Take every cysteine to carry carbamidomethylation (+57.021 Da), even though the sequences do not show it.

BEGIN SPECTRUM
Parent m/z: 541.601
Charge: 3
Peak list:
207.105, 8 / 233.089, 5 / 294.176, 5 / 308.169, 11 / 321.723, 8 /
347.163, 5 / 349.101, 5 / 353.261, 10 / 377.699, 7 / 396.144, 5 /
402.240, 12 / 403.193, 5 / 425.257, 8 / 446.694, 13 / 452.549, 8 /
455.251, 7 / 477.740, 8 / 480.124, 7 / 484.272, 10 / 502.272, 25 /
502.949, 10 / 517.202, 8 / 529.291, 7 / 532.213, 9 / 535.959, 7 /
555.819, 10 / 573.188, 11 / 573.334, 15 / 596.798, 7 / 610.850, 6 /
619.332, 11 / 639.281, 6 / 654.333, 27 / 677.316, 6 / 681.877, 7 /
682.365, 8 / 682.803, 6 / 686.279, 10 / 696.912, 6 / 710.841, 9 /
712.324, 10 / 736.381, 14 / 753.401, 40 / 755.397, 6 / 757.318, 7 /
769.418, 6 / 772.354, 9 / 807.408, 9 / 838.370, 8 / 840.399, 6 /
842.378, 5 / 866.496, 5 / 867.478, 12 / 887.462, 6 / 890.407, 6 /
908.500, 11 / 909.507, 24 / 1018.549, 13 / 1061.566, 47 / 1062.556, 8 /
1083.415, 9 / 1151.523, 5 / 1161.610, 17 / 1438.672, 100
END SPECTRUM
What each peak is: y3 = 347.163, CMG internal = 349.101, y9(2+) = 502.272, y6 = 654.333, y13-18(2+) = 710.841, y7-17 = 736.381, y7 = 753.401, b7 = 757.318, y8 = 866.496, y13 = 1438.672
Peptide call: AISCMGHLVGHLGDR
ID confidence: 90%
Chemical formula: C67H111N23O20S2 | Explained intensity: 32% | Backbone bonds with an ion: 6 of 14 | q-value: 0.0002 | Species: Homo sapiens | Neutral mass: 1621.781 Da

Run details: Sample species: Homo sapiens. Tissue ground in liquid nitrogen, lysed in Triton X-100 buffer with protease inhibitors, acetone precipitated, trypsin digested, reduced and alkylated, desalted on Strata X SPE; Khib peptide enrichment for the modification analysis; timsTOF Pro LC-MS/MS. The protease used was trypsin. The experiment used timsTOF Pro as its mass spectrometer. Multiply charged fragments may be listed at their singly charged m/z, since the data were charge-deconvoluted.